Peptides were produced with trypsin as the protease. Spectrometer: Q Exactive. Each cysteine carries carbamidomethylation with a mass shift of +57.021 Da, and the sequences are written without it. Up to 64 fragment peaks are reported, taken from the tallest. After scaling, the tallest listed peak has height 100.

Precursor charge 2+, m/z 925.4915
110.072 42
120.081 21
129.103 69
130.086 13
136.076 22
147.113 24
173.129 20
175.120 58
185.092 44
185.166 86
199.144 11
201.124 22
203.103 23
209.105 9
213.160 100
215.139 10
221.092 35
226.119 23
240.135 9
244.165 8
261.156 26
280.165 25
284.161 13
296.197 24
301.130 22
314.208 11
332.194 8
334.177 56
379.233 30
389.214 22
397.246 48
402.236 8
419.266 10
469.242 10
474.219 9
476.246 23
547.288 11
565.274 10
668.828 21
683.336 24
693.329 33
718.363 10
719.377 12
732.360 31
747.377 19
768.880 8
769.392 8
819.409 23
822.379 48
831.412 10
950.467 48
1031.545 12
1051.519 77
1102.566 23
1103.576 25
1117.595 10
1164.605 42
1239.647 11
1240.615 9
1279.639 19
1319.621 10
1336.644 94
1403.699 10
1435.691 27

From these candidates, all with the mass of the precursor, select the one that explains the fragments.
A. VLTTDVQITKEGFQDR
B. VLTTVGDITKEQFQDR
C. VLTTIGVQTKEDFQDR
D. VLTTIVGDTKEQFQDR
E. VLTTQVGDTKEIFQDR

Candidate B, VLTTVGDITKEQFQDR. Matched b and y ions: 9 for A, 15 for B, 8 for C, 12 for D and 8 for E.

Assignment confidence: 99%
Ions assigned:
213.160,b2
1336.644,y11
185.166,a2
1051.519,y8
175.120,y1
950.467,y7
397.246,b4-H2O
822.379,y6
185.092,internal TT-H2O
1164.605,y9
693.329,y5
296.197,b3-H2O
203.103,internal TT
819.409,y14²⁺
201.124,internal TV
668.828,y11²⁺
120.081,imm. F
173.129,internal TV-CO
1279.639,y10
314.208,b3
565.274,y4
215.139,internal LT
718.363,y12²⁺
1319.621,y11-NH3
768.880,y13²⁺